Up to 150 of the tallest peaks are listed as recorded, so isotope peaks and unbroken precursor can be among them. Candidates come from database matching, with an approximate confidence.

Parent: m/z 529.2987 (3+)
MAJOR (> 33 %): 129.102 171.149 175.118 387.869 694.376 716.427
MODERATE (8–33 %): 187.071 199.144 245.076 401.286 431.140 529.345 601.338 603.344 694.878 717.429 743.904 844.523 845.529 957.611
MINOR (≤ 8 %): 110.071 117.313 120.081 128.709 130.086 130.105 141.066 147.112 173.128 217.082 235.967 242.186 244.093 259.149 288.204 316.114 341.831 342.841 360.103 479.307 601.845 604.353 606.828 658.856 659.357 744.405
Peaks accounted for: 175.118 y1 | 288.204 y2 | 401.286 y3 | 603.344 y5 | 716.427 y6 | 844.523 y7 | 957.611 y8 | 479.307 y8(2+) | 601.338 y10(2+) | 658.856 y11(2+) | 694.376 y12(2+) | 743.904 y13(2+) | 199.144 b2 | 171.149 a2 | 242.186 a3 | 187.071 internal-AD | 217.082 internal-DE-CO | 245.076 internal-DE | 316.114 internal-ADE | 360.103 internal-DED | 431.140 internal-ADED | 601.845 y10(2+) isotope | 604.353 y5 isotope | 659.357 y11(2+) isotope | 694.878 y12(2+) isotope | 717.429 y6 isotope | 744.405 y13(2+) isotope | 845.529 y7 isotope
Top candidate: VVADEDLKLSDILR (firm)
Molecular formula: C69H120N18O24 | Calculated monoisotopic mass: 1584.8723 Da

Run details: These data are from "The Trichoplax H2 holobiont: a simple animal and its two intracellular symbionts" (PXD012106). Sample source (organism): Trichoplax sp. H2. enzyme=trypsin. Instrument and fragmentation method: Q Exactive, HCD.